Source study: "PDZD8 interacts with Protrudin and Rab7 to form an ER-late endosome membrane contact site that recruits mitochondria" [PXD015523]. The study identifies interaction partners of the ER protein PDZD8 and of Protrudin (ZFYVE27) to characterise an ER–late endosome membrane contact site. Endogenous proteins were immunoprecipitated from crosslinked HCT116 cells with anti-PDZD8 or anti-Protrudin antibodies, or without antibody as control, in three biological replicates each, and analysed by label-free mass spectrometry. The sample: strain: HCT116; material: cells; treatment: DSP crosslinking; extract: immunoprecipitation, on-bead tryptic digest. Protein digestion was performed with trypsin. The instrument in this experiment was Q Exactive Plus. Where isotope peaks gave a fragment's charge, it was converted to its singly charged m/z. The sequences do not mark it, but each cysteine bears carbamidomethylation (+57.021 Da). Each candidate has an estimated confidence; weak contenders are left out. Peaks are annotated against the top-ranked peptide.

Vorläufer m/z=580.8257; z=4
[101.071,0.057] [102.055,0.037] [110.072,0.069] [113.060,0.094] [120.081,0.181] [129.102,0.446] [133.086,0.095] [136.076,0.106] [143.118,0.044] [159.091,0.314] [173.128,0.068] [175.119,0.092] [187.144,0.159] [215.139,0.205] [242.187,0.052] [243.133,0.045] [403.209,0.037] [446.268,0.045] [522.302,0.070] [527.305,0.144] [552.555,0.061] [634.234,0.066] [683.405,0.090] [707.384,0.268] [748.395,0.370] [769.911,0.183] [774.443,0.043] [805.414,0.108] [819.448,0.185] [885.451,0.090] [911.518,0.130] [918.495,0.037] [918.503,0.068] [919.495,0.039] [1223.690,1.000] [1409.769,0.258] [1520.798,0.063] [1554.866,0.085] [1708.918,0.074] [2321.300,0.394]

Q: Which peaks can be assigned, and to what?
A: {"immonium Q": 101.071, "immonium E": 102.055, "immonium H": 110.072, "immonium F": 120.081, "immonium W": 159.091, "y1": 175.119, "internal LE-CO": 215.139, "b2": 242.187, "internal LE": 243.133, "y4": 522.302, "y18++++": 552.555, "b6": 683.405, "y6": 748.395, "y12++": 769.911, "y13++": 819.448, "y7": 885.451, "b8": 911.518, "y10": 1223.690, "y11": 1409.769, "y12-H2O": 1520.798, "b13-H2O": 1554.866, "y14": 1708.918}

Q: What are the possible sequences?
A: LKLEQAVEWPLKHPESFIR
Match confidence: 99%